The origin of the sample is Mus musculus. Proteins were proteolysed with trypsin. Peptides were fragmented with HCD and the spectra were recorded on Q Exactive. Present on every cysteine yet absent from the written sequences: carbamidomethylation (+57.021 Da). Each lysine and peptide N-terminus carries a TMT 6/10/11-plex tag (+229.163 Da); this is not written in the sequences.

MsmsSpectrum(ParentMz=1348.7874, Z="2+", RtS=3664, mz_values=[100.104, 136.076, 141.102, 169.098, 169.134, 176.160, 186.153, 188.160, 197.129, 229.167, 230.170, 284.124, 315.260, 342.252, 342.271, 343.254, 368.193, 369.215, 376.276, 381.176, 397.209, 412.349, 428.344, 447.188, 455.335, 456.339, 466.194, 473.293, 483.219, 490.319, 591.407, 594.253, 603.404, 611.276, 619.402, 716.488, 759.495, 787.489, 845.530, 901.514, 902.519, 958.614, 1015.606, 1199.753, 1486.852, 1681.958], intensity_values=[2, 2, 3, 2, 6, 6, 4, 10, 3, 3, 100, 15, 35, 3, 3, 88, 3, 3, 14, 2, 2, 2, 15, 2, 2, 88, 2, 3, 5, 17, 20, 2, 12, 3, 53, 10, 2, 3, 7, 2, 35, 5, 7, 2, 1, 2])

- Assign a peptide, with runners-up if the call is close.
  LLYPADIPVGNDQLLELLNK (prob. 0.99)

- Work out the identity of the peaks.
  136.076 = immonium Y, 141.102 = internal-PA-28, 169.098 = internal-PA, 169.134 = internal-PV-28, 197.129 = internal-PV, 230.170 = tag ion, 284.124 = internal-PAD, 315.260 = a1, 343.254 = b1, 368.193 = internal-PVGN, 376.276 = y1, 397.209 = internal-PADI, 428.344 = a2, 447.188 = internal-YPAD, 456.339 = b2, 473.293 = y2-17, 483.219 = internal-PVGND, 490.319 = y2, 591.407 = a3, 603.404 = y3, 611.276 = internal-PVGNDQ, 619.402 = b3, 716.488 = y4, 759.495 = a5, 787.489 = b5, 845.530 = y5, 902.519 = b6, 958.614 = y6, 1015.606 = b7, 1199.753 = y8, 1681.958 = y13

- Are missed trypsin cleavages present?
  Missed sites: 0.

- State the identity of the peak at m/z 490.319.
  The ion y2 gives the peak at m/z 490.319; it corresponds to the last 2 residues (NK), charge 1+.